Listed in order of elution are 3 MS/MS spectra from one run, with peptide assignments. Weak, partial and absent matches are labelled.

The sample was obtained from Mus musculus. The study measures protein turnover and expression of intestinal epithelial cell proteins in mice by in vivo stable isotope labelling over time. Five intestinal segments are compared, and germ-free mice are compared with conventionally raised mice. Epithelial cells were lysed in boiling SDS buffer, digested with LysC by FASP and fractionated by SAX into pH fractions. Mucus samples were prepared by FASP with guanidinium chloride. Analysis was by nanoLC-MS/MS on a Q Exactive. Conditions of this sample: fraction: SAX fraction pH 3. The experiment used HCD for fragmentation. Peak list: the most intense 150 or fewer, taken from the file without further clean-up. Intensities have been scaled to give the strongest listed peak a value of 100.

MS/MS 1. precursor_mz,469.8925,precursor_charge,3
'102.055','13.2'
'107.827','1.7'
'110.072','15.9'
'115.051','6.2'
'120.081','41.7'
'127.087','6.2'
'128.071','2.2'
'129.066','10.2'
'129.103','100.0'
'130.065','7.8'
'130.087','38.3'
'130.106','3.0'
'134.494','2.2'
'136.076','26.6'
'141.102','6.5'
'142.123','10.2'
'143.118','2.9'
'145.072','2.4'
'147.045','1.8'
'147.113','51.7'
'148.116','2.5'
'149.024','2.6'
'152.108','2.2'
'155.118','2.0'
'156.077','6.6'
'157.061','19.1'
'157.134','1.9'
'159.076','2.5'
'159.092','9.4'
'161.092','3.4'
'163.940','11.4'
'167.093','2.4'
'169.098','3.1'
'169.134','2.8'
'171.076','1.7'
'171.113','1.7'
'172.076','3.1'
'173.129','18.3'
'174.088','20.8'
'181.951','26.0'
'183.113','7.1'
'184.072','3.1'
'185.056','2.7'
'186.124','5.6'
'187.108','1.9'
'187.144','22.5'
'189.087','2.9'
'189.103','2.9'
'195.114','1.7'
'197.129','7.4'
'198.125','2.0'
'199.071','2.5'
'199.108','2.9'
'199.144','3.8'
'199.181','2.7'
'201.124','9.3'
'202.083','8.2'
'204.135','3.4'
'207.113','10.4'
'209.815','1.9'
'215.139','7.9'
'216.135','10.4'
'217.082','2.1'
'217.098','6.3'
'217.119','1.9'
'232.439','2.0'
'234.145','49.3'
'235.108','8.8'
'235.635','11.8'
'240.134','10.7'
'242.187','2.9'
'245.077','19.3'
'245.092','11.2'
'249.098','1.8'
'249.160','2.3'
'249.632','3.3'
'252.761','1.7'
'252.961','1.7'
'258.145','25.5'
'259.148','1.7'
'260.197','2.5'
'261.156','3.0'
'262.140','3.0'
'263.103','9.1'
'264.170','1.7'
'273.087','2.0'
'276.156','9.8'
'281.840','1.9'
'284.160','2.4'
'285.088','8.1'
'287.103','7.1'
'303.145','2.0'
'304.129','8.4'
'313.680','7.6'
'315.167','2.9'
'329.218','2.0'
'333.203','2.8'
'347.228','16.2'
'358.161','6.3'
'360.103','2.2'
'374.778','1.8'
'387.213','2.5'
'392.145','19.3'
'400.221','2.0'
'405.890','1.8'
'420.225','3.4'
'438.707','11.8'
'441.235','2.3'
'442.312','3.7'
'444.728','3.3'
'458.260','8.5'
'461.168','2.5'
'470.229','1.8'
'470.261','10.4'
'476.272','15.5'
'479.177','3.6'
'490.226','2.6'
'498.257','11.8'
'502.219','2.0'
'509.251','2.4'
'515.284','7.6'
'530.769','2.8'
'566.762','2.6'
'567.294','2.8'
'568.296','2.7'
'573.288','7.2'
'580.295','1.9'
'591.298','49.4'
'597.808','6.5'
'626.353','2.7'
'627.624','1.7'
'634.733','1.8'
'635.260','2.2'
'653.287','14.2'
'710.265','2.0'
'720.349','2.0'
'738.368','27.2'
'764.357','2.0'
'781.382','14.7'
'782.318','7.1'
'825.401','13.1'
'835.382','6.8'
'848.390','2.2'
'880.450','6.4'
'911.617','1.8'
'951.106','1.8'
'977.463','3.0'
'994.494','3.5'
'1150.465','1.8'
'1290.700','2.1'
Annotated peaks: 102.055 (Imm-E); 110.072 (Imm-H); 120.081 (Imm-F); 129.103 (y1-H2O); 130.087 (y1-NH3); 130.106 (y1-H2O+i); 147.113 (y1); 148.116 (y1+i); 249.632 (b3^2); 258.145 (y2-H2O); 259.148 (y2-H2O+i); 276.156 (y2); 313.680 (b4^2); 360.103 (int(DED)); 387.213 (b5^2); 392.145 (int(FDE)); 444.728 (b6^2); 498.257 (b3); 502.219 (y4-H2O); 509.251 (b7^2); 566.762 (b8^2); 626.353 (b4); 782.318 (y6)
ID: RFH[Carbamidomethyl]KFDEDEK
ID confidence: about even, 55%
Other candidates: [Carbamidomethyl]-RFHKFDEDEK (less likely, 20%)
The fragments leave the site open.

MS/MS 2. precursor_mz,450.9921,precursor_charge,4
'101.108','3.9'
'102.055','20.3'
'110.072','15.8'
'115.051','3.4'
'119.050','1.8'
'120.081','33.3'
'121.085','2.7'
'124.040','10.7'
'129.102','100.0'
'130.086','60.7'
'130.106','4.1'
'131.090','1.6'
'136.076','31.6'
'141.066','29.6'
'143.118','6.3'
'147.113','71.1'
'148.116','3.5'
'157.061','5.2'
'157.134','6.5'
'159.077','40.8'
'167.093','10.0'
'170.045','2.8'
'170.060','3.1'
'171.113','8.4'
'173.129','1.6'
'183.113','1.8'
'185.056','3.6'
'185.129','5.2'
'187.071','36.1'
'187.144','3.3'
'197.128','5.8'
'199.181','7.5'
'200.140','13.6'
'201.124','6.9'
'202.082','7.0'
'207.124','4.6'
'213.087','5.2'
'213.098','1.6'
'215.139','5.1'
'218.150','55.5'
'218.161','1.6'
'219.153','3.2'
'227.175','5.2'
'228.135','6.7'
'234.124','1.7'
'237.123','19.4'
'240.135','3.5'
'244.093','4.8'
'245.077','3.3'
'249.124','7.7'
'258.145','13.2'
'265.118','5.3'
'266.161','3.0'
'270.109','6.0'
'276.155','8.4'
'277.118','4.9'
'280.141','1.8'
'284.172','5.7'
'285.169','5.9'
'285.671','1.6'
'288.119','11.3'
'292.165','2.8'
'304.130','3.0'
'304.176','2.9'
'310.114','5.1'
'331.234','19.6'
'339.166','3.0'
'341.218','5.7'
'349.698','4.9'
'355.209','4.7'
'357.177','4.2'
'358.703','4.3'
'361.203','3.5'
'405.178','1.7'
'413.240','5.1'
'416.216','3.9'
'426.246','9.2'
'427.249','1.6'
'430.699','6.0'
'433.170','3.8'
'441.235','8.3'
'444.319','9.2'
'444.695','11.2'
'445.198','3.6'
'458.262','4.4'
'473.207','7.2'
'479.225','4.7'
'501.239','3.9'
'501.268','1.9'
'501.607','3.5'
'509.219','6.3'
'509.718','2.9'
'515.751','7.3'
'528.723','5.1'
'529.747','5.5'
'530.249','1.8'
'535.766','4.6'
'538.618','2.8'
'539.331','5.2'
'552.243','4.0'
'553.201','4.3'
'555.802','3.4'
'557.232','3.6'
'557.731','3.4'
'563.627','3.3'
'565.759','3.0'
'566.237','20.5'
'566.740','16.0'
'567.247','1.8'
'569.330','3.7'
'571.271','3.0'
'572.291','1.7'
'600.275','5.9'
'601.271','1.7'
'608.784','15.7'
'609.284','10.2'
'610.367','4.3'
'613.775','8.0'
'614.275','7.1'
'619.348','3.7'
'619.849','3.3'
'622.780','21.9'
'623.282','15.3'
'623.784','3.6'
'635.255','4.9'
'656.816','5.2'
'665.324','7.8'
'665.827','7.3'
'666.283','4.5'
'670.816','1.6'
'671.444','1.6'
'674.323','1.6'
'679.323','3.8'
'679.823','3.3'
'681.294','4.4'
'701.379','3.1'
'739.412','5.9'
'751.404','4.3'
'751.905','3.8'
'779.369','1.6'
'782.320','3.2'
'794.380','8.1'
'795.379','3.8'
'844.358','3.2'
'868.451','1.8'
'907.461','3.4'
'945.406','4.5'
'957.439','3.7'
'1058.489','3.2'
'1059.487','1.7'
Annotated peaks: 101.108 (Imm-K); 102.055 (Imm-E); 110.072 (Imm-H); 129.102 (y1-H2O); 130.086 (y1-NH3); 130.106 (y1-H2O+i); 131.090 (y1-NH3+i); 136.076 (Imm-Y); 143.118 (a1); 147.113 (y1); 148.116 (y1+i); 171.113 (b1); 200.140 (a2); 201.124 (y2-NH3); 218.150 (y2); 219.153 (y2+i); 228.135 (b2); 270.109 (int(GET-H2O)); 288.119 (int(GET)); 331.234 (y3); 339.166 (b3-H2O); 341.218 (int(NII)); 357.177 (b3); 444.319 (y4); 501.239 (b8^2); 565.759 (b9^2); 613.775 (b10-H2O^2); 614.275 (b10-H2O^2+i); 622.780 (b10^2); 623.282 (b10^2+i); 623.784 (b10^2+2i); 670.816 (b11-NH3^2); 671.444 (y6); 679.323 (b11^2); 679.823 (b11^2+i)
ID: [Carbamidomethyl]-LGETYKDHENIIIAK
ID confidence: about even, 55%
Other candidates: LGETYKDH[Carbamidomethyl]ENIIIAK (less likely, 10%); LGETYK[Carbamidomethyl]DHENIIIAK (less likely, 5%)
The fragments leave the site open.

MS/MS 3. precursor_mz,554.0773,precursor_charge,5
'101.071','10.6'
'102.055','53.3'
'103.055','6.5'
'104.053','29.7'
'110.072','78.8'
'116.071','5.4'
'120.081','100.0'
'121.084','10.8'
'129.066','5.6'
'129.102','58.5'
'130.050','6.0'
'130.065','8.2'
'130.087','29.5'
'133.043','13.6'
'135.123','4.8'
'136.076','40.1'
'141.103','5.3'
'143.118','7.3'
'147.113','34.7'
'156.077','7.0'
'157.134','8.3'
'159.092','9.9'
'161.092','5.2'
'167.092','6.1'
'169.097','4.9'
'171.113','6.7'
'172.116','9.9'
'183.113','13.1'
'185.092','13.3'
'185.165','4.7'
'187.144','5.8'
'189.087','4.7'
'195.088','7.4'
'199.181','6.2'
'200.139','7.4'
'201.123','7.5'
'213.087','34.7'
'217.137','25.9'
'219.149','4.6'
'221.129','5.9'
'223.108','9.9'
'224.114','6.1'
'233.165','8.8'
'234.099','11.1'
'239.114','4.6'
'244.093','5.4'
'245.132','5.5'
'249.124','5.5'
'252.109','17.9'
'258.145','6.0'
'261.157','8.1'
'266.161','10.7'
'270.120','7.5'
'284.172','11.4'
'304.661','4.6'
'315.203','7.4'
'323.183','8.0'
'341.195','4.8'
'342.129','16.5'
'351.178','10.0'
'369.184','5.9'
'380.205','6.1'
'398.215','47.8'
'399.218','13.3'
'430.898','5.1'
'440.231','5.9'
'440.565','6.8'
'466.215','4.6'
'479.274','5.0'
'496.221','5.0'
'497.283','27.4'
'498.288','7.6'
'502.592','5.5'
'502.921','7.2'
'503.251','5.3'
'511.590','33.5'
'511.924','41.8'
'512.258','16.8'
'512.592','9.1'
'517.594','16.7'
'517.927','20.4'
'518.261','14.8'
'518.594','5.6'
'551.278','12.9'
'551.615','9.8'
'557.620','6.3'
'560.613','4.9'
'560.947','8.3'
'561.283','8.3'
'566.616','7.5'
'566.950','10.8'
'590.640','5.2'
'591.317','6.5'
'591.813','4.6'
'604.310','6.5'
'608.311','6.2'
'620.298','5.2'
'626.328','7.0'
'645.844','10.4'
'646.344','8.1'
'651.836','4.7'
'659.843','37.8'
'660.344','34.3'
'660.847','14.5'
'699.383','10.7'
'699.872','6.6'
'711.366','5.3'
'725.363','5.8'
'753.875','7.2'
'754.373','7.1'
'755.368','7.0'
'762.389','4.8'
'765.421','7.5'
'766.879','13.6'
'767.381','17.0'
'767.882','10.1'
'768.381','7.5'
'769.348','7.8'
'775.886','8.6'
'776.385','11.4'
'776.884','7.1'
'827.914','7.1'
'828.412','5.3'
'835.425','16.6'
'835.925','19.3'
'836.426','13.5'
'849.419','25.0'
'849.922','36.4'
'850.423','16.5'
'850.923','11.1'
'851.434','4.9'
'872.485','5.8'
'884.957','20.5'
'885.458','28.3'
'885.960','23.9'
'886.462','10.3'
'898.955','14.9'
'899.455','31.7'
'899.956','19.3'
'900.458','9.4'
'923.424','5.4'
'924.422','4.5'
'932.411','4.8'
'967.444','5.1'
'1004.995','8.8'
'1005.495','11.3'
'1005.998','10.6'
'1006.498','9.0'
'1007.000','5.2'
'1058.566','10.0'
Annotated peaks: 102.055 (Imm-E); 104.053 (Imm-M); 110.072 (Imm-H); 120.081 (Imm-F); 121.084 (Imm-F+i); 129.102 (y1-H2O); 130.087 (y1-NH3); 147.113 (y1); 189.087 (a2); 252.109 (int(GGH)); 266.161 (y2-H2O); 284.172 (y2); 304.661 (y6-H2O^2); 323.183 (y3-H2O); 341.195 (y3); 342.129 (int(PDE)); 351.178 (int(VGGH)); 369.184 (y7-H2O^2); 380.205 (y4-H2O); 398.215 (y4); 399.218 (y4+i); 440.231 (b11^3); 440.565 (b11^3+i); 497.283 (y5); 498.288 (y5+i); 517.594 (b13^3); 517.927 (b13^3+i); 518.261 (b13^3+2i); 518.594 (b13^3+3i); 566.616 (b14^3); 566.950 (b14^3+i); 591.317 (b10^2); 591.813 (b10^2+i); 608.311 (y6-H2O); 626.328 (y6); 659.843 (b11^2); 660.344 (b11^2+i); 660.847 (b11^2+2i); 725.363 (b12^2); 766.879 (b13-H2O^2); 767.381 (b13-H2O^2+i); 767.882 (b13-H2O^2+2i); 768.381 (b13-H2O^2+3i); 775.886 (b13^2); 776.385 (b13^2+i); 776.884 (b13^2+2i); 849.419 (b14^2); 849.922 (b14^2+i); 850.423 (b14^2+2i); 850.923 (b14^2+3i); 898.955 (b15^2); 899.455 (b15^2+i); 899.956 (b15^2+2i); 900.458 (b15^2+3i); 967.444 (y9); 1004.995 (b17^2); 1005.495 (b17^2+i); 1005.998 (b17^2+2i); 1006.498 (b17^2+3i)
ID: SEGHRFPRTIHMTFVPDEEVGGHK as its M+3 isotope
ID confidence: almost certain, 99%
Order taken from the database: S1-I10, P16-D17